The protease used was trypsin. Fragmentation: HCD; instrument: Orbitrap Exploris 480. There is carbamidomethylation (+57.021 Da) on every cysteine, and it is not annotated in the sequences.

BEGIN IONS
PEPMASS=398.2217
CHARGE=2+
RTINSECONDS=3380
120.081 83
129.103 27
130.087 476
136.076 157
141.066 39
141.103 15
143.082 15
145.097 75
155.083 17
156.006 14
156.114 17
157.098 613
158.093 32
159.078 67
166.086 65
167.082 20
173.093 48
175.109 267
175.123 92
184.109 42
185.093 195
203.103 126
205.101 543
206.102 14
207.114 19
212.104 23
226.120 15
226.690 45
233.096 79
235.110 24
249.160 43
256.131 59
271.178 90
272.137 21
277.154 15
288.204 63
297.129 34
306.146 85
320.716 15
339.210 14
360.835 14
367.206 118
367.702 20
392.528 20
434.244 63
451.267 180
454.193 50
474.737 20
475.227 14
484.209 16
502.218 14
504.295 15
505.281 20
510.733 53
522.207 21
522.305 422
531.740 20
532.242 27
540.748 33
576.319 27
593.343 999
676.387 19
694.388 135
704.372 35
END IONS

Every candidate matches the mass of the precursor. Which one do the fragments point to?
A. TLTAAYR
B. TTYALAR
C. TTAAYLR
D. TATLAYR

The answer is TTAAYLR, option C. In terms of matched b and y ions, the counts are 1 for A, 3 for B, 6 for C and 3 for D.

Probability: 99%
Assigned peaks:
288.204,y2 +LR
451.267,y3 +Y
522.305,y4 +A
593.343,y5 +A
694.388,y6 +T
203.103,b2 +TT
158.093,y1-NH3
271.178,y2-NH3
434.244,y3-NH3
504.295,y4-H2O
505.281,y4-NH3
576.319,y5-NH3
185.093,b2-H2O
256.131,b3-H2O
175.109,a2
143.082,internal-AA
145.097,internal-TA-CO
155.083,internal-TA-H2O
173.093,internal-TA
207.114,internal-AY-CO
235.110,internal-AY
249.160,internal-YL-CO
277.154,internal-YL
306.146,internal-AAY
136.076,Imm-Y